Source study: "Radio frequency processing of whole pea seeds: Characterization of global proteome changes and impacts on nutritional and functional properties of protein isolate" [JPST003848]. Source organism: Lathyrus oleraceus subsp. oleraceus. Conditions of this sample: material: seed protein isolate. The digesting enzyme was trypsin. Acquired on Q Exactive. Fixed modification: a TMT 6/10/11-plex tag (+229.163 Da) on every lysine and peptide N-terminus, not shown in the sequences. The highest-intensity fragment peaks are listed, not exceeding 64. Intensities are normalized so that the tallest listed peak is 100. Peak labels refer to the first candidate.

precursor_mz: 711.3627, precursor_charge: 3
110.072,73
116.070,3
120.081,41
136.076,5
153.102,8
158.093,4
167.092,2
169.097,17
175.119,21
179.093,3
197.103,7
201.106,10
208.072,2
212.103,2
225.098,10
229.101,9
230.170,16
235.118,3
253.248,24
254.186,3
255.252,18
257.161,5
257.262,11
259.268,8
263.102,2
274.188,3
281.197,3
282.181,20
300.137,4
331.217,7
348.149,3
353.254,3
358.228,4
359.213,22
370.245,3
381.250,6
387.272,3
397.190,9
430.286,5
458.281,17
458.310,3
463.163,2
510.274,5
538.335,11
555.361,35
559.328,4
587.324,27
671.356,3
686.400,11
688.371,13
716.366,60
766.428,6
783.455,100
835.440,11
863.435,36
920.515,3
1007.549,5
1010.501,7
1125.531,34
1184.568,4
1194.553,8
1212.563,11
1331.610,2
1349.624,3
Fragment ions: 175.119 y1 +R, 274.188 y2 +V, 387.272 y3 +I, 458.310 y4 +A, 555.361 y5 +P, 686.400 y6 +M, 783.455 y7 +P, 920.515 y8 +H, 1007.549 y9 +S, 359.213 b1 +E, 458.281 b2 +V, 587.324 b3 +E, 716.366 b4 +E, 863.435 b5 +F, 1010.501 b6 +F, 1125.531 b7 +D, 1212.563 b8 +S, 1349.624 b9 +H, 158.093 y1-NH3, 257.161 y2-NH3, 370.245 y3-NH3, 538.335 y5-NH3, 766.428 y7-NH3, 1194.553 b8-H2O, 1331.610 b9-H2O, 331.217 a1, 430.286 a2, 559.328 a3, 688.371 a4, 835.440 a5, 1184.568 a8, 169.097 PA internal, 197.103 SH-CO internal, 201.106 PM-CO internal, 225.098 SH internal, 229.101 PM internal, 235.118 HP internal, 263.102 FD internal, 282.181 PAI internal, 300.137 MPA internal, 381.250 PAIV internal, 397.190 PMPA internal, 510.274 PMPAI internal, 110.072 imm. H, 120.081 imm. F, 230.170 cleaved tag
First choice: EVEEFFDSHPMPAIVR (almost certain, 99%)
Modified residues: only the fixed ones | Theoretical neutral mass: 2131.0611 Da | Order not shown by the fragments: none